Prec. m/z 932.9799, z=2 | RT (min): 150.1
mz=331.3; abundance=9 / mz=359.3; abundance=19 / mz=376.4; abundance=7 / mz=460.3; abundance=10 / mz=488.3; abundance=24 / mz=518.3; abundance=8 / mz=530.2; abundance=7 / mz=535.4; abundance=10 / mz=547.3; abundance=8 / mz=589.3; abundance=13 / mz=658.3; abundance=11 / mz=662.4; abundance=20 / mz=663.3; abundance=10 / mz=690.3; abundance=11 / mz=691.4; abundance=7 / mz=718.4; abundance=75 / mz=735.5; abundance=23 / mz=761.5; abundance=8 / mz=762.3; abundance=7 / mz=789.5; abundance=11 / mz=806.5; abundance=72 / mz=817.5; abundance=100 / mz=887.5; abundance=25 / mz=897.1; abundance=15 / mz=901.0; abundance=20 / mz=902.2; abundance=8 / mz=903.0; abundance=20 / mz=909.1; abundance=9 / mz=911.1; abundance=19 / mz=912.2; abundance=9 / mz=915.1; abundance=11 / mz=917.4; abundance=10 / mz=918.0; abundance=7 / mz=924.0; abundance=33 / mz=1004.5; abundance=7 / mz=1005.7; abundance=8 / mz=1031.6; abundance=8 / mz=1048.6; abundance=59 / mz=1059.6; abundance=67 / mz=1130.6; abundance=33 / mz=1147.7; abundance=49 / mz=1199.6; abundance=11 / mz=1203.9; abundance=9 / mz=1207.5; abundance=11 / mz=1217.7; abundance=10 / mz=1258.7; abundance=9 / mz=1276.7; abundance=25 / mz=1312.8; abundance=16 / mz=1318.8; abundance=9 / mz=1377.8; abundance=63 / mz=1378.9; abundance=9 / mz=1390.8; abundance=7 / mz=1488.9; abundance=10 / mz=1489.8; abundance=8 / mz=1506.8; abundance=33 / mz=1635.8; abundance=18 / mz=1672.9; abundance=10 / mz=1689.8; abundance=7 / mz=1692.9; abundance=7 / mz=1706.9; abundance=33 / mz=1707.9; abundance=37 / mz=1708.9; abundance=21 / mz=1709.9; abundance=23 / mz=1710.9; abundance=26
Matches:
* [+229.1629]-EETEVLEASLC[+57.0215]SLR (99%)
PTMs: a TMT 6/10/11-plex tag on the N-terminus and carbamidomethylation on C11
Molecular formula: C75[13C]4H134N19[15N]O29S
Calculated monoisotopic mass: 1863.9451 Da
Share of listed intensity explained: 62%
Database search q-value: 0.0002
Organism: Homo sapiens
Order not fixed by the main ion series: L6-E7, C11-R14
Fragment ions: {"y4": 535.4, "y6": 735.5, "y7": 806.5, "y9": 1048.6, "y10": 1147.7, "y11": 1276.7, "y12": 1377.8, "y13": 1506.8, "b1": 359.3, "b2": 488.3, "b3": 589.3, "b4": 718.4, "b5": 817.5, "b7": 1059.6, "b8": 1130.6, "b9": 1217.7, "y4-NH3": 518.3, "y11-H2O": 1258.7, "y13-H2O": 1488.9, "b9-H2O": 1199.6, "b13-H2O": 1672.9, "a1": 331.3, "a2": 460.3, "a4": 690.3, "a5": 789.5, "prec-H2O(2+)": 924.0, "y12 isotope": 1378.9}

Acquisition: The biological source of the sample is Homo sapiens. Recorded for this sample: run type: fraction series; strain: Jurkat; material: cells; health: T-cell acute lymphoblastic leukemia cell line; time: 4 hours; tmt channels: vehicle (DMSO) x3, ALV1 1 µM, ALV2 1 µM; fraction: 22. The protease here was trypsin. The peptide ions were fragmented by CID; the mass spectrometer was Orbitrap Fusion Lumos. Fragment m/z values are accurate only to about 0.5.